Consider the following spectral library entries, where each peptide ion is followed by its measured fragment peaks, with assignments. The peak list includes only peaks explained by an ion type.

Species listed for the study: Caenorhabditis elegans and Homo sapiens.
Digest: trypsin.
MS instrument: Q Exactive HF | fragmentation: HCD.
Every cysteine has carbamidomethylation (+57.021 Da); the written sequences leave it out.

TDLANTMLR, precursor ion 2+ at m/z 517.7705
[74.061, 65] [a_1]
[86.097, 999] [imm(L/I)]
[87.056, 63] [imm(N)]
[88.040, 69] [imm(D)]
[158.093, 51] [y_1-NH3]
[175.119, 280] [y_1]
[189.087, 55] [a_2]
[199.071, 46] [b_2-H2O]
[217.082, 104] [b_2]
[634.333, 64] [y_5]
[705.373, 66] [y_6]
Match confidence: almost certain, 98%